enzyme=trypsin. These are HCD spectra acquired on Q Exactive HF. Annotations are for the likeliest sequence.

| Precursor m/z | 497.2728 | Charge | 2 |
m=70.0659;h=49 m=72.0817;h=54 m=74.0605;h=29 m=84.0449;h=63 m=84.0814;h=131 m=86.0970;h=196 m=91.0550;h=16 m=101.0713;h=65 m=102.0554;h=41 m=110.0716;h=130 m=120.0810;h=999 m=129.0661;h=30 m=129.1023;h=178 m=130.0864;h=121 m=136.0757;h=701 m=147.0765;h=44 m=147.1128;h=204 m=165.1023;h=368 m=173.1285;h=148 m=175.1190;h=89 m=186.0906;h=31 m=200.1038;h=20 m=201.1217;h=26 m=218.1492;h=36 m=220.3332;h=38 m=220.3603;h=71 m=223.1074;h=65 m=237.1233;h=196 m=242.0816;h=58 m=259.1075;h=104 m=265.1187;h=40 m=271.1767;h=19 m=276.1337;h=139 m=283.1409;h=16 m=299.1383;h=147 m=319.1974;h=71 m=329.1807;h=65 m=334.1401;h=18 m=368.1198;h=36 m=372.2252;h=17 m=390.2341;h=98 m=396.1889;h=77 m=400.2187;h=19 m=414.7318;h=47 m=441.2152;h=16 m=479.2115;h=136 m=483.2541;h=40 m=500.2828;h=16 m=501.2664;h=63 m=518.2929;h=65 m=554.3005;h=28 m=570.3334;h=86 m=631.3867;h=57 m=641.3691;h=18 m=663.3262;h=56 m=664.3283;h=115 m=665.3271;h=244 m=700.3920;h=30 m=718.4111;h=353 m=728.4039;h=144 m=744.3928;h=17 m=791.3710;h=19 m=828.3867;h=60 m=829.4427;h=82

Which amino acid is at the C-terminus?
Lysine [K].

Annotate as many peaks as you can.
74.0605 imm T
84.0449 imm Q-17
84.0814 imm K-17
86.0970 imm L/I
101.0713 imm Q
120.0810 imm F
129.1023 y1-18
130.0864 y1-17
147.1128 y1
200.1038 QA internal
201.1217 y2-17
218.1492 y2
259.1075 b2-17
276.1337 b2
319.1974 y3
329.1807 QSI internal
372.2252 y4-18
390.2341 y4
400.2187 SIQA internal
414.7318 y8-18^2+
500.2828 y5-18
501.2664 y5-17
518.2929 y5
700.3920 y7-18
718.4111 y7
829.4427 y8-17

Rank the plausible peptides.
FQSIQATAK, probability 0.99